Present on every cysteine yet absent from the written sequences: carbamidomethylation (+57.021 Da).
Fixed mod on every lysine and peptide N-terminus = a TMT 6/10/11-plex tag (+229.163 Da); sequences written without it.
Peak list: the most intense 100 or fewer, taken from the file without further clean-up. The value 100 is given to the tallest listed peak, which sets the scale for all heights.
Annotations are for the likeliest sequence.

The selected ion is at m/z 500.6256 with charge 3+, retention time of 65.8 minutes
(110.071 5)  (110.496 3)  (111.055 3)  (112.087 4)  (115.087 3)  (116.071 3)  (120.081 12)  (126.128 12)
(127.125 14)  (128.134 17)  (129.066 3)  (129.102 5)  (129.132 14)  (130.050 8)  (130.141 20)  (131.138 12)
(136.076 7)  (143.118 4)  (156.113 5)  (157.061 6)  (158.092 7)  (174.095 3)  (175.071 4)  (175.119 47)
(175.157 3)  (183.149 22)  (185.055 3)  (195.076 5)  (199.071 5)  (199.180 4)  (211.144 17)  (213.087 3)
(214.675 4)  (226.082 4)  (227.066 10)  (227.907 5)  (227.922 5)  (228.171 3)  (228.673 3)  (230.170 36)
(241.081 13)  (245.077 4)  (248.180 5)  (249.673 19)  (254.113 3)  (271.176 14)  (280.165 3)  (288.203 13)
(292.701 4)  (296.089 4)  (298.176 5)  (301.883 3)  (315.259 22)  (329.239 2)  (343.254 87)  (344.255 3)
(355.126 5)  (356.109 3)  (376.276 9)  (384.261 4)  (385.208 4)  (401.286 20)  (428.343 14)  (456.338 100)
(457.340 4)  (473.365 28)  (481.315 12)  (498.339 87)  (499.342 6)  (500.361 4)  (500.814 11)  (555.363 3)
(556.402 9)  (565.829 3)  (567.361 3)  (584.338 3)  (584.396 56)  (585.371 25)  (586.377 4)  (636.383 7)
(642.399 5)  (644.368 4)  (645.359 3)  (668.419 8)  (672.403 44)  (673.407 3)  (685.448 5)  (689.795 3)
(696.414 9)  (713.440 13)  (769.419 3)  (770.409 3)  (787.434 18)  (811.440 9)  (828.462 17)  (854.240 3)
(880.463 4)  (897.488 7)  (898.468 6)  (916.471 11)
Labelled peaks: 175.119 -> y1 +R, 288.203 -> y2 +L, 401.286 -> y3 +L, 498.339 -> y4 +P, 249.673 -> y4++, 585.371 -> y5 +S, 672.403 -> y6 +S, 787.434 -> y7 +D, 916.471 -> y8 +E, 343.254 -> b1 +L, 456.338 -> b2 +L, 584.396 -> b3 +Q, 713.440 -> b4 +E, 828.462 -> b5 +D, 158.092 -> y1-NH3, 271.176 -> y2-NH3, 384.261 -> y3-NH3, 481.315 -> y4-NH3, 769.419 -> y7-H2O, 770.409 -> y7-NH3, 696.414 -> b4-NH3, 811.440 -> b5-NH3, 897.488 -> b6-H2O, 898.468 -> b6-NH3, 315.259 -> a1, 428.343 -> a2, 556.402 -> a3, 685.448 -> a4, 157.061 -> internal SS-H2O, 175.071 -> internal SS, 183.149 -> internal PL-CO, 211.144 -> internal PL, 227.066 -> internal ED-H2O, 245.077 -> internal ED, 280.165 -> internal SPL-H2O, 298.176 -> internal SPL, 385.208 -> internal SSPL, 112.087 -> immonium R-NH3, 230.170 -> whole tag, 126.128 -> tag reporter, 127.125 -> tag reporter, 128.134 -> tag reporter, 129.132 -> tag reporter, 130.141 -> tag reporter, 131.138 -> tag reporter, 344.255 -> b1 isotope, 457.340 -> b2 isotope, 499.342 -> y4 isotope, 586.377 -> y5 isotope, 673.407 -> y6 isotope
Match: LLQEDSSPLLR
Match confidence: 0.99
Also possible: none close
Modifications: only the fixed ones
Elemental formula: C63[13C]4H115N16[15N]O21
Matched intensity: 78%
Bond coverage: 10 of 10
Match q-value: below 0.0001
Organism: Homo sapiens
Precursor neutral mass: 1498.855 Da

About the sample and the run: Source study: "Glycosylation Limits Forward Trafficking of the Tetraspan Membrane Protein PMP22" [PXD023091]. Taxon: Homo sapiens. Protease used: trypsin. For these spectra the fragmentation method was HCD.